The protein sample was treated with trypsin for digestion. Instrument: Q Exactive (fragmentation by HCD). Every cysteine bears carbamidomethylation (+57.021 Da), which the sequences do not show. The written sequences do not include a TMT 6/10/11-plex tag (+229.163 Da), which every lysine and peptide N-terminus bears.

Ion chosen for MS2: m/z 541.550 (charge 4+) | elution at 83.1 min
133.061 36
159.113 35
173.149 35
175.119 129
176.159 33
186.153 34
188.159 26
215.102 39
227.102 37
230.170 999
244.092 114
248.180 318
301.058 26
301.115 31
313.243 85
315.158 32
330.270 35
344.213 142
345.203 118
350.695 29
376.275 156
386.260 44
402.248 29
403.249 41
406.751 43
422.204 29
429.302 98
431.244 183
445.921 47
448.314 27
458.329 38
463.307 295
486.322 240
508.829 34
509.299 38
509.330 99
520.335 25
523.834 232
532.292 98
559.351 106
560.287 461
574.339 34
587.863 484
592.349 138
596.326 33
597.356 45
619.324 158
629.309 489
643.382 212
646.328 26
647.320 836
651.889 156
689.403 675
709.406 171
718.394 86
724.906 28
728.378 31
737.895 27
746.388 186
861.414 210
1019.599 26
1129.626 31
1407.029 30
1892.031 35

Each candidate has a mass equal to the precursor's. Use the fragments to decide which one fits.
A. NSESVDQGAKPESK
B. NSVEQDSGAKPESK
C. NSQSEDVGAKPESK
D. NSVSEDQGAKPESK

A
The matched b and y ions number 17 for A, 11 for B, 12 for C and 15 for D.

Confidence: 0.99
Fragment ions: 215.102 [internal VD]; 227.102 [internal PE]; 230.170 [cleaved tag]; 244.092 [internal DQ]; 301.115 [internal DQG]; 344.213 [b1]; 345.203 [y4^2]; 376.275 [y1]; 403.249 [a2]; 429.302 [internal AK]; 431.244 [b2]; 463.307 [y2]; 486.322 [internal GAK]; 523.834 [y5^2]; 532.292 [a3]; 559.351 [y6^2]; 560.287 [b3]; 574.339 [y3-18]; 587.863 [y7^2]; 592.349 [y3]; 619.324 [a4]; 629.309 [b4-18]; 643.382 [y8-17^2]; 647.320 [b4]; 651.889 [y8^2]; 689.403 [y4]; 709.406 [y9^2]; 718.394 [a5]; 728.378 [b5-18]; 737.895 [b10^2]; 746.388 [b5]; 861.414 [b6]